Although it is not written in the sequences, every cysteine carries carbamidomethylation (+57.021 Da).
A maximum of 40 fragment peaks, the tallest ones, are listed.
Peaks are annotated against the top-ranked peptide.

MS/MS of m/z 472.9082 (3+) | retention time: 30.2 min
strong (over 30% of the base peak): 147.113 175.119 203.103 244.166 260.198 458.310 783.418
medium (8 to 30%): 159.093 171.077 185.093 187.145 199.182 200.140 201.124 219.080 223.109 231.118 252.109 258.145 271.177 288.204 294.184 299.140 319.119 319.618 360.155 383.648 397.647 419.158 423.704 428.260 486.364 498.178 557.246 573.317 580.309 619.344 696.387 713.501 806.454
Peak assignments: {"y1 +R": 175.119, "y2 +I": 288.204, "y4 +GI": 458.310, "y7 +NSF": 806.454, "b4": 498.178, "y2-NH3": 271.177, "a2": 219.080}
Suggested sequence: DMNHINSFGIIR, 90%
Formula: C61H97N19O18S | Share of listed intensity explained: 25% | Bonds covered: 5 of 11 | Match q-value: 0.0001 | Precursor neutral mass: 1415.703 Da | Residues whose order the peaks leave open: D1-H4, N6-F8, G9-I10

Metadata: Conditions of this sample: organism: Plasmodium falciparum; strain: NF54; extract: streptavidin pull-down of biotinylated proteins; method: nanoLC-MS/MS Orbitrap Exploris 480 DDA positive mode. The digesting enzyme was trypsin. How were the ions fragmented? By HCD.